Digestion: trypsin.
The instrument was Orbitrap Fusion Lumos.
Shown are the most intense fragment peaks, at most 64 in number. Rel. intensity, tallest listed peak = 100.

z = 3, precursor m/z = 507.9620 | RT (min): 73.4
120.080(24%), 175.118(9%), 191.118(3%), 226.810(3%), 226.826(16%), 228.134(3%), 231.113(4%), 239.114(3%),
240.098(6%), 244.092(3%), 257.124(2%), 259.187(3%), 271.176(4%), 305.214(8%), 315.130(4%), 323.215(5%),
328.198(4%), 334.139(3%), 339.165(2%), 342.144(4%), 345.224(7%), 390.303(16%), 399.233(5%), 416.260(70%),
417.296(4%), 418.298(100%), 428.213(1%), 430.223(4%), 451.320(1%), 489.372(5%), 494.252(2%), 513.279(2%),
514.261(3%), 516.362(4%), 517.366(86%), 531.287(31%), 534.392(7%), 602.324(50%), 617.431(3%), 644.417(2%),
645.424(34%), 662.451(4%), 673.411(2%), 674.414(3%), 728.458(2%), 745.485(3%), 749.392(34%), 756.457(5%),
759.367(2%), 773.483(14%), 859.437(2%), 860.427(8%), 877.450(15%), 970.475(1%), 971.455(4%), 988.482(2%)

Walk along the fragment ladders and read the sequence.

The precursor is at m/z 507.9620, its charge is 3+, and its neutral mass is 1520.864 Da.

Take water plus a proton (19.018) as the start and read the y series from the C-terminus:
y1 175.118: +156.100 = R
y3 345.224: +170.106 = a gap that may be A + V, or G + L/I (this step gives no order)
y4 416.260: +71.036 = A
y5 531.287: +115.027 = D
y6 602.324: +71.037 = A
y7 749.392: +147.068 = F
y8 877.450: +128.058 = Q
How far from the last y ion to MH+? 644.42 = unidentified residues

The b ions, taken from the N-terminus, build up from a proton (1.007):
b1 418.298: +417.291 = L/I with the terminal +304.21
b2 517.366: +99.068 = V
b3 645.424: +128.058 = Q
b4 773.483: +128.059 = Q

These singly charged ions give only part of the sequence: (+304.21)-LVQQFADA[170.106 Da]R. Any L could be I.

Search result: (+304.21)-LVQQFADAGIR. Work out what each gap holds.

170.106: GI, 170.106 by calculation
Whole peptide: calculated 1520.864 Da, measured 1520.864.

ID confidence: 0.99
What each peak is: 418.298 -> b1; 517.366 -> b2; 416.260 -> y4; 602.324 -> y6; 749.392 -> y7; 645.424 -> b3; 531.287 -> y5; 120.080 -> imm F; 390.303 -> a1; 877.450 -> y8; 773.483 -> b4; 175.118 -> y1; 305.214 -> tag ion; 860.427 -> y8-NH3; 345.224 -> y3; 756.457 -> b4-NH3; 489.372 -> a2; 399.233 -> y4-NH3; 328.198 -> y3-NH3; 430.223 -> y8-H2O 2+; 271.176 -> y2-NH3; 315.130 -> int ADAG; 617.431 -> a3; 334.139 -> int FAD; 514.261 -> y5-NH3; 244.092 -> int DAG; 745.485 -> a4; 228.134 -> int VQ; 257.124 -> int QQ; 859.437 -> y8-H2O; 513.279 -> y5-H2O; 988.482 -> y9-NH3; 494.252 -> y9-H2O 2+